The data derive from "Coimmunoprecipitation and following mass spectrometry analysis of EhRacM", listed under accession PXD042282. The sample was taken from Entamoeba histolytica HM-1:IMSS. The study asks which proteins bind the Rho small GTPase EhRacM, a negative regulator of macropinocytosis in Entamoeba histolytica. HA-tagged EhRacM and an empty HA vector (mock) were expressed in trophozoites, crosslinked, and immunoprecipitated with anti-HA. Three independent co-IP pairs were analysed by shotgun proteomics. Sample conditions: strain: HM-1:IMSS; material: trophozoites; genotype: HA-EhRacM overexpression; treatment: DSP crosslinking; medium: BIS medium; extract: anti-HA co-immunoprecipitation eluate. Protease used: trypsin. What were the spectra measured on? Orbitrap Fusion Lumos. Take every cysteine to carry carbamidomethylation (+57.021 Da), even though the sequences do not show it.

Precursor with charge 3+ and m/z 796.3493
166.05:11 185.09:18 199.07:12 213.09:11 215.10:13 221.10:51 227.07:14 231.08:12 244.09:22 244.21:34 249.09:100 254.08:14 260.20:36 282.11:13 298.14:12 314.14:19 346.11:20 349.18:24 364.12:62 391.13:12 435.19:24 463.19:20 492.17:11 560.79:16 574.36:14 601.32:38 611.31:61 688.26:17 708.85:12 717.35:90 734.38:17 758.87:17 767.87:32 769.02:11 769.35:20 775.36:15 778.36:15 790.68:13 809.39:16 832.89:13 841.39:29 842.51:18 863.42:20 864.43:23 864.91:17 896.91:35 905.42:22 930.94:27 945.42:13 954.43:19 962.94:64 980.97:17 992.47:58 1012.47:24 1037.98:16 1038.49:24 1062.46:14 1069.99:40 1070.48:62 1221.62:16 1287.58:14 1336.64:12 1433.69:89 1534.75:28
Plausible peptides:
1. M[Oxidation]TDVDQM[Oxidation]TPDTKEECSNLLK [secure, 99%]
Modified residues: oxidation on M1 and oxidation on M7 | Formula: C95H159N25O40S3 | Theoretical neutral mass: 2386.0338 Da | Precursor error: -3.2 ppm | Intensity explained: 78% | From protein: Protein SCAI (EHI_186790, C4LVP6) | Taxon: Entamoeba histolytica | Order not shown by the fragments: M1-T2, S16-L18, L19-K20
Peak assignments: 260.20 is y2 +LK, 574.36 is y5 +SNL, 734.38 is y6 +C, 863.42 is y7 +E, 992.47 is y8 +E, 560.79 is y9++ +K, 1221.62 is y10 +T, 611.31 is y10++, 1336.64 is y11 +D, 1433.69 is y12 +P, 717.35 is y12++, 1534.75 is y13 +T, 767.87 is y13++, 841.39 is y14++ +M[Oxidation], 905.42 is y15++ +Q, 962.94 is y16++ +D, 1012.47 is y17++ +V, 1069.99 is y18++ +D, 249.09 is b2 +M[Oxidation]T, 364.12 is b3 +D, 463.19 is b4 +V, 758.87 is y13-H2O++, 809.39 is y14-CH4SO++, 896.91 is y15-NH3++, 930.94 is y16-CH4SO++, 954.43 is y16-NH3++, 1037.98 is y18-CH4SO++, 185.09 is b2-CH4SO, 231.08 is b2-H2O, 346.11 is b3-H2O, 688.26 is b6-H2O, 221.10 is a2, 435.19 is a4, 790.68 is precursor-NH3+++, 213.09 is int(PD), 215.10 is int(DV), 244.09 is int(DQ), 314.14 is int(TPD), 391.13 is int(DQM[Oxidation]), 492.17 is int(DQM[Oxidation]T), 1038.49 is y18-CH4SO++ isotope, 1070.48 is y18++ isotope